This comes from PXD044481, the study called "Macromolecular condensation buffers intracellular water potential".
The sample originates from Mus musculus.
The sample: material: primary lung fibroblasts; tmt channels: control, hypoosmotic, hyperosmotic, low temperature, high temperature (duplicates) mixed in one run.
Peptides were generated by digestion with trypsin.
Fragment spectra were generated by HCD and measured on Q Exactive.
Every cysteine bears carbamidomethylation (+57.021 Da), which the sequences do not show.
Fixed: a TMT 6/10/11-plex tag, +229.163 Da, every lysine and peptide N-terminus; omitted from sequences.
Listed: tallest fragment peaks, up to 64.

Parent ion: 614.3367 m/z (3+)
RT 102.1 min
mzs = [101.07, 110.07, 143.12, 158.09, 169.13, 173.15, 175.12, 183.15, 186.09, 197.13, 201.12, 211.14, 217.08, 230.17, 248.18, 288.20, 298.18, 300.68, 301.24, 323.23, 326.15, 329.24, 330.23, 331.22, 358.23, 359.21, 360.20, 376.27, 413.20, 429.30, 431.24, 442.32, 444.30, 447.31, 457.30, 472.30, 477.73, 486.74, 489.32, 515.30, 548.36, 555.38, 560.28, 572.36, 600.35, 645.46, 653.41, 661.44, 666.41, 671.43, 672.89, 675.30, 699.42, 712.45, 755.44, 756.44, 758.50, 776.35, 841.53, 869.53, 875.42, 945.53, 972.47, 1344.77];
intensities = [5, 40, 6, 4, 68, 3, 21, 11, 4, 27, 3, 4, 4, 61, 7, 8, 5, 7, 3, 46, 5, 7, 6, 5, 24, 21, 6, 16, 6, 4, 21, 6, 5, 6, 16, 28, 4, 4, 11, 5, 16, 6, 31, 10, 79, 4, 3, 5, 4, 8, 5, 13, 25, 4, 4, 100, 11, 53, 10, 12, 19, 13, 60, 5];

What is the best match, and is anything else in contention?
ELQVGIPVTDEAGQR
Confidence in the match: confident

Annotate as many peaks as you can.
175.12  y1+
360.20  y3+
431.24  y4+
560.28  y5+
675.30  y6+
776.35  y7+
875.42  y8+
972.47  y9+
486.74  y9++
359.21  b1+
472.30  b2+
600.35  b3+
699.42  b4+
756.44  b5+
869.53  b6+
158.09  y1-NH3+
477.73  y9-H2O++
331.22  a1+
444.30  a2+
572.36  a3+
671.43  a4+
841.53  a6+
169.13  int(PV-CO)
183.15  int(IP-CO)
186.09  int(GQ)
197.13  int(PV)
201.12  int(VT)
211.14  int(IP)
217.08  int(TD)
298.18  int(PVT)
413.20  int(PVTD)
101.07  immonium Q
230.17  intact tag